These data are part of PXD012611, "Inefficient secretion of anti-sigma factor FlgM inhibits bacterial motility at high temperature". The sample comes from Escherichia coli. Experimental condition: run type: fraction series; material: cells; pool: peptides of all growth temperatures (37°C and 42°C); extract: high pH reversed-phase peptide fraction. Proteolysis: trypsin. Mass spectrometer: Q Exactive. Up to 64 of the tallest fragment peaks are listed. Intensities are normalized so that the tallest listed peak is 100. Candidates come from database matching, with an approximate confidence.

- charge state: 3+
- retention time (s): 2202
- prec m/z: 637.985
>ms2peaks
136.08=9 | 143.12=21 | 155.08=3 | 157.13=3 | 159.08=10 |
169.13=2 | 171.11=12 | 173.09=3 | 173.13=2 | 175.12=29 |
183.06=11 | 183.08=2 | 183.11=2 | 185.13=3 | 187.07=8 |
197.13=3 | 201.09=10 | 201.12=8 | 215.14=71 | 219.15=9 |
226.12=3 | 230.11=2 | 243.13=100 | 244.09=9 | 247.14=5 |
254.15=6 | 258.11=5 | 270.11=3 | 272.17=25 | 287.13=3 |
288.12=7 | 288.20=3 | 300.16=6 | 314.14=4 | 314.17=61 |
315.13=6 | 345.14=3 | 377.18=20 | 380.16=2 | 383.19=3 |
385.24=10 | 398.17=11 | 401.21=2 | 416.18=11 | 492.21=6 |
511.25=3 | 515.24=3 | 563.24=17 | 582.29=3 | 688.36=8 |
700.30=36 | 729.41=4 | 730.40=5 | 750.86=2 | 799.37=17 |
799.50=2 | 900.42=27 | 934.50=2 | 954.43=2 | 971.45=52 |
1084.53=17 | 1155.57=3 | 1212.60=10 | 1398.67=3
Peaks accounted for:
175.12  y1
377.18  y3
492.21  y4
563.24  y5
700.30  y6
799.37  y7
900.42  y8
971.45  y9
1084.53  y10
1155.57  y11
1212.60  y12
1398.67  y14
243.13  b2
314.17  b3
954.43  y9-NH3
215.14  a2
143.12  internal AV-CO
155.08  internal AT-H2O
157.13  internal AI-CO
159.08  internal TG
171.11  internal AV
173.09  internal AT
173.13  internal VT-CO
183.08  internal EA-H2O
183.11  internal VT-H2O
185.13  internal AI
187.07  internal GE
201.09  internal EA
201.12  internal VT
244.09  internal GEG
258.11  internal EGA
270.11  internal TGE-H2O
288.12  internal TGE
300.16  internal EAV
315.13  internal GEGA
345.14  internal TGEG
385.24  internal IATV
401.21  internal EAVT
Putative peptide: IEAVTGEGAIATVHADSDR
Confidence: 99%
Formula: C79H130N24O31 | Bond coverage: 14 of 18 | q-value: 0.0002 | Stretches of unproven order: I1-E2, V4-T5, G6-E7, S17-D18